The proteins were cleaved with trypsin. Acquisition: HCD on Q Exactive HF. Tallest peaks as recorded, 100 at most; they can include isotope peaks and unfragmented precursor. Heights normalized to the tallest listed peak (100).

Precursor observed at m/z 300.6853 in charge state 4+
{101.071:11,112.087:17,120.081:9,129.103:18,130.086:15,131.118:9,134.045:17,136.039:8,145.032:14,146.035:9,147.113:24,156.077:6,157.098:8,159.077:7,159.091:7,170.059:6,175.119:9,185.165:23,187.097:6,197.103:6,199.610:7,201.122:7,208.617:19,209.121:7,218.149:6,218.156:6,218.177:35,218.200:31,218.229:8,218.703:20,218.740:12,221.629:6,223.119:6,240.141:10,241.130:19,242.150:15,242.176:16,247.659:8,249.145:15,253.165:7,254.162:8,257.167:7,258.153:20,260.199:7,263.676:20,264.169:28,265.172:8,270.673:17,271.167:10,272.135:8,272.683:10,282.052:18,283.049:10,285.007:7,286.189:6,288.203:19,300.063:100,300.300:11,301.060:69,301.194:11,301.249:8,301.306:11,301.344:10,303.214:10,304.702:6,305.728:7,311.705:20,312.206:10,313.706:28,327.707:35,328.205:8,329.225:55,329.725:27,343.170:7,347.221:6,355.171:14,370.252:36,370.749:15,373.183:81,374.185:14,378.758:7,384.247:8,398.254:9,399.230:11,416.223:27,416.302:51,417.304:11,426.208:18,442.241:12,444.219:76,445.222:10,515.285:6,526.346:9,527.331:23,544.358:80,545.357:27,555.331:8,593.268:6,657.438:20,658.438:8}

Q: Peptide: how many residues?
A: 10 residues long.

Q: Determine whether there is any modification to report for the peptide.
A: No, there is none to report.

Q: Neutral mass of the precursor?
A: 1198.712 Da = 4 × (m/z − 1.00728).

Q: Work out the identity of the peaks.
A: 101.071 = immonium Q, 112.087 = immonium R-NH3, 129.103 = y1-H2O, 130.086 = y1-NH3, 147.113 = y1, 187.097 = b3(2+), 240.141 = b2-H2O, 241.130 = b2-NH3, 242.150 = int(LQ), 258.153 = b2, 264.169 = y4-NH3(2+), 272.135 = int(RD), 272.683 = y4(2+), 286.189 = y2-NH3, 303.214 = y2, 329.225 = y5(2+), 329.725 = y5(2+) 13C, 343.170 = int(RDA), 355.171 = b3-H2O, 373.183 = b3, 374.185 = b3 13C, 378.758 = y6(2+), 416.223 = a4, 416.302 = y3, 417.304 = y3 13C, 426.208 = b4-H2O, 442.241 = int(RDAV), 444.219 = b4, 445.222 = b4 13C, 526.346 = y4-H2O, 527.331 = y4-NH3, 544.358 = y4, 545.357 = y4 13C, 657.438 = y5, 658.438 = y5 13C

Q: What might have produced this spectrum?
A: TRDAVLQLRK
Confidence in the match: very strong

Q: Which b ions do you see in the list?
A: b2, b3 and b4.

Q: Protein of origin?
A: Mitochondrial nicotinamide adenine dinucleotide transporter SLC25A51 (Slc25a51, Q5HZI9), residues 65 to 74.

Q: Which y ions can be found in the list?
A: y1, y2, y3, y4, y5 and y6.

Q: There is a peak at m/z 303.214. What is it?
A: It is y2 at m/z 303.214: the last 2 residues (RK), charge 1+.